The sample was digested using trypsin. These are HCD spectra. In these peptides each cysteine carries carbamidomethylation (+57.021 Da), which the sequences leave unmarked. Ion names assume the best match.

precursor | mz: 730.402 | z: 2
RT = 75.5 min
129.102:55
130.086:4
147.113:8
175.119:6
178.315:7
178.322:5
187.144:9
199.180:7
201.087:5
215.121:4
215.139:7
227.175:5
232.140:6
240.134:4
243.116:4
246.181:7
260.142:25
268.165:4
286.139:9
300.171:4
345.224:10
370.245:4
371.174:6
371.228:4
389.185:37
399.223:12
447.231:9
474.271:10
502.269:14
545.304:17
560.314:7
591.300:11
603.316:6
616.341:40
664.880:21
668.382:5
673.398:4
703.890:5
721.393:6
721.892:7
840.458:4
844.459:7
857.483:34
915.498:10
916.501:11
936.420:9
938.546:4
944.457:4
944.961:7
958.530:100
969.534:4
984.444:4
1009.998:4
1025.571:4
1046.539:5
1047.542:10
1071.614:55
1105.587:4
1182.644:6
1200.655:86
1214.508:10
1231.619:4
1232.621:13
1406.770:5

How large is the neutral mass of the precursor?
(m/z − 1.00728) × 2 = 1458.789 Da.

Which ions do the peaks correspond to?
175.119 is y1+, 232.140 is y2+, 345.224 is y3+, 474.271 is y4+, 545.304 is y5+, 616.341 is y6+, 857.483 is y8+, 958.530 is y9+, 1071.614 is y10+, 1200.655 is y11+, 664.880 is y12++, 260.142 is b2+, 389.185 is b3+, 502.269 is b4+, 603.316 is b5+, 844.459 is b7+, 915.498 is b8+, 840.458 is y8-NH3+, 1182.644 is y11-H2O+, 243.116 is b2-NH3+, 371.174 is b3-H2O+, 721.393 is prec-H2O++, 721.892 is prec-NH3++, 187.144 is int(IT-CO), 201.087 is int(AE), 215.139 is int(IT), 371.228 is int(KEI), 916.501 is b8+ isotope

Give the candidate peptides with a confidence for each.
MKEITQLAAELGR
Chance of being right: 99%
Runners-up: nothing close

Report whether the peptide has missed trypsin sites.
Missed sites: 1, after K2.

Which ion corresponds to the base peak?
m/z 958.530 is due to y9+, that is, the last 9 residues (TQLAAELGR), charge 1+.

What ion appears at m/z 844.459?
m/z 844.459 is labelled b7+, which refers to the first 7 residues (MKEITQL), charge 1+.

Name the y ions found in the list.
y1, y2, y3, y4, y5, y6, y8, y9, y10, y11 and y12.